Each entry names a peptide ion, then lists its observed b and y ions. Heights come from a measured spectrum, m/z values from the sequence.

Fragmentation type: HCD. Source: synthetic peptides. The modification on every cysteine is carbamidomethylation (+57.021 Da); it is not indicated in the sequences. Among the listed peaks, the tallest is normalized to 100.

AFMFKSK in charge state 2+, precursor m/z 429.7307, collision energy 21
{787.417, 6} <y(6)>
{712.349, 1} <b(6)>
{640.349, 100} <y(5)>
{625.317, 1} <b(5)>
{509.308, 34} <y(4)>
{497.222, 1} <b(4)>
{394.212, 35} <y(6)^2>
{362.240, 6} <y(3)>
{350.153, 5} <b(3)>
{320.678, 14} <y(5)^2>
{234.145, 4} <y(2)>
{219.113, 47} <b(2)>
{147.113, 2} <y(1)>

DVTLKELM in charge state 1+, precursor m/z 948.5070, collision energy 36
{799.456, 14} <b(7)>
{734.412, 3} <y(6)>
{686.372, 61} <b(6)>
{633.364, 5} <y(5)>
{557.329, 5} <b(5)>
{520.280, 27} <y(4)>
{429.234, 15} <b(4)>
{392.185, 1} <y(3)>
{316.150, 100} <b(3)>
{263.142, 3} <y(2)>
{215.103, 39} <b(2)>
{150.058, 9} <y(1)>

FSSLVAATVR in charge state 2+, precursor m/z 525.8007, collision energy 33
{903.526, 25} <y(9)>
{816.494, 46} <y(8)>
{777.414, 1} <b(8)>
{729.462, 27} <y(7)>
{616.378, 100} <y(6)>
{534.292, 1} <b(5)>
{517.309, 92} <y(5)>
{446.272, 19} <y(4)>
{435.224, 3} <b(4)>
{375.235, 6} <y(3)>
{365.235, 1} <y(7)^2>
{322.140, 10} <b(3)>
{308.692, 2} <y(6)^2>
{274.187, 2} <y(2)>
{235.108, 14} <b(2)>
{175.119, 10} <y(1)>

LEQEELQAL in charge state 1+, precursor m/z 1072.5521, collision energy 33
{941.457, 5} <b(8)>
{870.420, 4} <b(7)>
{742.362, 20} <b(6)>
{629.278, 70} <b(5)>
{500.235, 87} <b(4)>
{371.193, 100} <b(3)>
{331.198, 10} <y(3)>
{243.134, 75} <b(2)>
{132.102, 13} <y(1)>

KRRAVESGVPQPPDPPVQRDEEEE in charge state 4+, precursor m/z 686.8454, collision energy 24
{1227.549, 6} <y(10)>
{1130.496, 5} <y(9)>
{934.375, 3} <y(7)>
{866.440, 15} <b(23)^3>
{823.426, 11} <b(22)^3>
{807.939, 3} <b(15)^2>
{780.412, 4} <b(21)^3>
{768.844, 33} <y(13)^2>
{759.413, 63} <b(14)^2>
{737.398, 1} <b(20)^3>
{614.278, 50} <y(10)^2>
{604.847, 100} <b(11)^2>
{565.752, 2} <y(9)^2>
{540.817, 1} <b(10)^2>
{538.962, 4} <b(15)^3>
{506.611, 2} <b(14)^3>
{492.291, 11} <b(9)^2>
{435.918, 1} <b(12)^3>
{403.567, 3} <b(11)^3>
{370.730, 1} <b(6)^2>
{360.881, 2} <b(10)^3>
{277.103, 1} <y(2)>
{148.060, 9} <y(1)>

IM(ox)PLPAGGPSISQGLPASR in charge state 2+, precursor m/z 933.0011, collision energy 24
{1604.875, 20} <y(17)>
{1507.823, 1} <y(16)>
{1435.761, 3} <b(15)>
{1394.739, 71} <y(15)>
{1297.686, 2} <y(14)>
{1265.656, 1} <b(13)>
{1226.649, 9} <y(13)>
{1169.627, 5} <y(12)>
{1137.597, 1} <b(12)>
{1112.606, 6} <y(11)>
{1050.565, 2} <b(11)>
{937.481, 1} <b(10)>
{928.521, 1} <y(9)>
{876.459, 5} <y(18)^2>
{850.449, 1} <b(9)>
{815.437, 7} <y(8)>
{802.941, 100} <y(17)^2>
{754.415, 3} <y(16)^2>
{753.396, 2} <b(8)>
{728.405, 1} <y(7)>
{697.873, 41} <y(15)^2>
{696.375, 3} <b(7)>
{639.353, 3} <b(6)>
{600.346, 3} <y(6)>
{585.317, 1} <y(12)^2>
{568.316, 1} <b(5)>
{543.325, 1} <y(5)>
{471.264, 44} <b(4)>
{430.241, 17} <y(4)>
{358.180, 7} <b(3)>
{333.188, 1} <y(3)>
{262.151, 1} <y(2)>
{261.127, 37} <b(2)>
{175.119, 1} <y(1)>

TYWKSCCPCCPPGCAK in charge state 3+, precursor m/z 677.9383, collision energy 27
{1453.515, 11} <y(12)>
{1243.469, 8} <b(9)>
{986.386, 21} <b(7)>
{965.880, 6} <y(15)^2>
{949.369, 7} <y(8)>
{884.348, 95} <y(14)^2>
{791.309, 22} <y(13)^2>
{789.338, 32} <y(7)>
{629.308, 100} <y(6)>
{532.255, 23} <y(5)>
{523.714, 22} <y(9)^2>
{493.697, 6} <b(7)^2>
{435.202, 6} <y(4)>
{315.157, 19} <y(6)^2>
{265.118, 22} <b(2)>
{147.113, 5} <y(1)>

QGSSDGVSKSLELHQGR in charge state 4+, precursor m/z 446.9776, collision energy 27
{939.501, 7} <y(8)>
{756.892, 7} <y(14)^2>
{739.385, 4} <y(6)>
{713.376, 12} <y(13)^2>
{655.862, 16} <y(12)^2>
{627.352, 3} <y(11)^2>
{610.342, 12} <y(5)>
{577.817, 65} <y(10)^2>
{552.948, 29} <y(16)^3>
{533.941, 54} <y(15)^3>
{504.930, 100} <y(14)^3>
{497.258, 29} <y(4)>
{475.920, 89} <y(13)^3>
{470.254, 50} <y(8)^2>
{437.577, 95} <y(12)^3>
{426.738, 9} <y(7)^2>
{418.570, 8} <y(11)^3>
{385.547, 29} <y(10)^3>
{370.196, 8} <y(6)^2>
{360.199, 39} <y(3)>
{356.537, 3} <y(9)^3>
{305.675, 44} <y(5)^2>
{249.133, 16} <y(4)^2>
{232.140, 8} <y(2)>
{186.087, 3} <b(2)>
{175.119, 2} <y(1)>

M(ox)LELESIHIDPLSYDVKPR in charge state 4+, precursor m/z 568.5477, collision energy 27
{864.457, 17} <y(7)>
{777.425, 16} <y(6)>
{720.386, 34} <y(12)^2>
{708.716, 30} <y(18)^3>
{671.021, 100} <y(17)^3>
{651.856, 20} <y(11)^2>
{628.007, 81} <y(16)^3>
{614.362, 25} <y(5)>
{590.312, 29} <y(15)^3>
{547.298, 36} <y(14)^3>
{541.781, 15} <b(9)^2>
{537.801, 39} <y(9)^2>
{499.335, 11} <y(4)>
{480.593, 20} <y(12)^3>
{432.732, 18} <y(7)^2>
{400.267, 20} <y(3)>
{390.169, 27} <b(3)>
{389.216, 22} <y(6)^2>
{272.172, 11} <y(2)>
{261.127, 39} <b(2)>
{250.171, 52} <y(4)^2>
{175.119, 25} <y(1)>

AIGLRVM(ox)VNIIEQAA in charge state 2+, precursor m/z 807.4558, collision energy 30
{1325.761, 48} <b(12)>
{1196.718, 67} <b(11)>
{1083.634, 100} <b(10)>
{970.550, 59} <b(9)>
{856.507, 18} <b(8)>
{762.932, 38} <b(14)^2>
{757.439, 14} <b(7)>
{727.413, 8} <b(13)^2>
{663.384, 12} <b(12)^2>
{598.863, 23} <b(11)^2>
{542.321, 97} <b(10)^2>
{485.779, 96} <b(9)^2>
{289.151, 18} <y(3)>
{242.150, 11} <b(3)>
{185.128, 15} <b(2)>
{161.092, 26} <y(2)>

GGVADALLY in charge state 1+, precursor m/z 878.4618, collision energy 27
{697.388, 50} <b(8)>
{584.304, 100} <b(7)>
{471.220, 50} <b(6)>
{400.183, 31} <b(5)>
{295.165, 10} <y(2)>
{285.156, 11} <b(4)>
{214.119, 8} <b(3)>
{182.081, 4} <y(1)>

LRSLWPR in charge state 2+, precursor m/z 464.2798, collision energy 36
{753.441, 6} <b(6)>
{658.367, 100} <y(5)>
{656.388, 62} <b(5)>
{571.335, 19} <y(4)>
{470.309, 36} <b(4)>
{458.251, 24} <y(3)>
{407.738, 13} <y(6)^2>
{357.224, 13} <b(3)>
{328.698, 4} <b(5)^2>
{272.172, 31} <y(2)>
{270.192, 14} <b(2)>
{175.119, 45} <y(1)>

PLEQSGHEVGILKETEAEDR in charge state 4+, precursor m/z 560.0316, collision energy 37
{1260.658, 13} <b(12)>
{1260.643, 13} <y(11)>
{1090.537, 23} <y(9)>
{1034.490, 19} <b(10)>
{977.469, 52} <b(9)>
{977.453, 52} <y(8)>
{849.358, 100} <y(7)>
{744.881, 22} <y(13)^2>
{720.316, 100} <y(6)>
{633.313, 15} <y(17)^3>
{619.268, 48} <y(5)>
{574.291, 14} <b(11)^2>
{517.749, 57} <b(10)^2>
{490.226, 75} <y(4)>
{489.238, 28} <b(9)^2>
{489.230, 28} <y(8)^2>
{468.245, 12} <b(4)>
{439.704, 37} <b(8)^2>
{419.188, 18} <y(3)>
{375.182, 36} <b(7)^2>
{340.187, 28} <b(3)>
{290.146, 56} <y(2)>
{211.144, 56} <b(2)>
{175.119, 95} <y(1)>